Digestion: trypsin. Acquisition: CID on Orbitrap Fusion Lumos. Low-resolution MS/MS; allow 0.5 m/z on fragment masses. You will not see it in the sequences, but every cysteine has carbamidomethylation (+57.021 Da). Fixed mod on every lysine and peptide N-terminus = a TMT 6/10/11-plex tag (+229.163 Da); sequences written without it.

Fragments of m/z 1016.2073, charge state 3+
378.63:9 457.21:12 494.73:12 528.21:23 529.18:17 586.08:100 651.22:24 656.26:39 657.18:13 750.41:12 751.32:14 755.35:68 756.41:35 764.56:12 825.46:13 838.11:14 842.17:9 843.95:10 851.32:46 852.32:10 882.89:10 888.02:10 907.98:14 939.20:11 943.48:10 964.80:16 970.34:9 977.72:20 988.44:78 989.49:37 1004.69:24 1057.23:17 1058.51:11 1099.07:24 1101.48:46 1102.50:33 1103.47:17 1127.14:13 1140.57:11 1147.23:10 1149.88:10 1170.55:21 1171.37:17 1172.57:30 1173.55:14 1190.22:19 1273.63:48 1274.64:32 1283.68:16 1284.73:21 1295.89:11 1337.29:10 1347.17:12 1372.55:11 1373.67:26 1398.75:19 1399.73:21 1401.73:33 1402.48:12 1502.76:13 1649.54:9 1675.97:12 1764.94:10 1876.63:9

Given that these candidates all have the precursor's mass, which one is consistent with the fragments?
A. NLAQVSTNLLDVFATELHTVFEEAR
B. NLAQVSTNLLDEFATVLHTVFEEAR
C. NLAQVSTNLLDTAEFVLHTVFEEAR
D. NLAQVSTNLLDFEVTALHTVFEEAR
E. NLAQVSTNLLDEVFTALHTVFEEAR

Answer: D, NLAQVSTNLLDFEVTALHTVFEEAR. In terms of matched b and y ions, the counts are 23 for A, 23 for B, 22 for C, 26 for D and 24 for E.

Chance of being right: 99%
Ion assignments: 457.21: b2; 494.73: y8++; 528.21: b3; 651.22: y5; 656.26: b4; 657.18: b4 13C; 750.41: y6; 751.32: y13++; 755.35: b5; 756.41: b5 13C; 764.56: b12-H2O++ or y20+++; 838.11: b13++; 851.32: y7; 852.32: y7 13C; 882.89: y15++; 939.20: y16++; 943.48: b7; 970.34: y8-H2O; 988.44: y8; 989.49: y8 13C; 1099.07: b18++; 1101.48: y9; 1102.50: y9 13C; 1140.57: b19-NH3++ or b19-H2O++; 1170.55: b9; 1171.37: b9 13C; 1172.57: y10; 1173.55: y10 13C; 1273.63: y11; 1274.64: y11 13C; 1283.68: b10; 1295.89: y23++; 1372.55: y12; 1398.75: b11; 1399.73: b11 13C